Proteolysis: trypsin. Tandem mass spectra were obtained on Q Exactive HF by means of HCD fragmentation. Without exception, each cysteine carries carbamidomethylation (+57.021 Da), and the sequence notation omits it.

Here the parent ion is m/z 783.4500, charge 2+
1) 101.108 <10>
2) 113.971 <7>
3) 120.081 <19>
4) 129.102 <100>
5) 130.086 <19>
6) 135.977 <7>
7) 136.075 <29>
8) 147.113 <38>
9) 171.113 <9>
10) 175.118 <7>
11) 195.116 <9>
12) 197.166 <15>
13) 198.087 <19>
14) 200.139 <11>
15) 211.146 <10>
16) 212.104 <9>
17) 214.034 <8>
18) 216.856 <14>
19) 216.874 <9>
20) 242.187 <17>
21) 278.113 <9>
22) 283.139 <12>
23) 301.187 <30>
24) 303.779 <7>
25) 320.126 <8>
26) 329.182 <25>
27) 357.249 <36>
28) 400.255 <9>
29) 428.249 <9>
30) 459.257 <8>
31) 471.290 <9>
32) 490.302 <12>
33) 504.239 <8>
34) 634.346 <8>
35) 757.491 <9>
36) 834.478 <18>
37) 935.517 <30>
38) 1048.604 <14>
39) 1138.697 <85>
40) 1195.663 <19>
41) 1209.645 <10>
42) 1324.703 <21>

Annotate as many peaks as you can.
147.113 = y1 | 357.249 = y3 | 471.290 = y4 | 634.346 = y5 | 834.478 = y7 | 935.517 = y8 | 1048.604 = y9 | 1195.663 = y10 | 1324.703 = y11 | 242.187 = b2 | 1209.645 = b10 | 129.102 = y1-18 | 130.086 = y1-17 | 459.257 = y8-18^2 | 101.108 = a1 | 212.104 = internal NP | 278.113 = internal YN | 120.081 = imm(F) | 136.075 = imm(Y)

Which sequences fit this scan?
  KLEFLTSLYNPLK, probability 99%

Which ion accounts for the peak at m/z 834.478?
The peak at m/z 834.478 is the ion y7, which here means the last 7 residues (SLYNPLK), charge 1+.